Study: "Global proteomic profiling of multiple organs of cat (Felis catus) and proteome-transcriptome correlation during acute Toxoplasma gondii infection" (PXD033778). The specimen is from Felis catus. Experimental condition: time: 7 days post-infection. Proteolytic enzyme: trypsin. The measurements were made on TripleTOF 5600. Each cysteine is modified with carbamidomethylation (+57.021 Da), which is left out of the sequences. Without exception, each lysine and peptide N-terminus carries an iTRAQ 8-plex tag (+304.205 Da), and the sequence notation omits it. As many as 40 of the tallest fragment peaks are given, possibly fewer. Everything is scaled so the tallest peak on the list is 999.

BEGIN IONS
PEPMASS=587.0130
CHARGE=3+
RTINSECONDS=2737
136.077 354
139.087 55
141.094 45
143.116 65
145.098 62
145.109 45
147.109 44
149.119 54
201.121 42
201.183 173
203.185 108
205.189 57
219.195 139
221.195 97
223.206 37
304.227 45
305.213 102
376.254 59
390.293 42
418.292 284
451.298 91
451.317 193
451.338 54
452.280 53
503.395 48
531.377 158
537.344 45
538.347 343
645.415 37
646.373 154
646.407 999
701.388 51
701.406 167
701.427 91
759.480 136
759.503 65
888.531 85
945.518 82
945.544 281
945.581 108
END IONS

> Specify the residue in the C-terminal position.
K, that is, lysine.

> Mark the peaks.
136.077 -> immonium Y, 305.213 -> intact tag, 390.293 -> a1, 418.292 -> b1, 451.317 -> y1, 503.395 -> a2, 531.377 -> b2, 538.347 -> y2, 646.407 -> b3, 701.406 -> y3, 759.503 -> b4, 888.531 -> b5, 945.544 -> b6

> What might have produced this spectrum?
LLDIEGLYSK
P(correct): 0.99

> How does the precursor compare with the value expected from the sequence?
Calculated m/z: 587.0202; error: -12.3 ppm.

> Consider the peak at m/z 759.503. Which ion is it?
The peak at m/z 759.503 is b4: the first 4 residues (LLDI), charge 1+.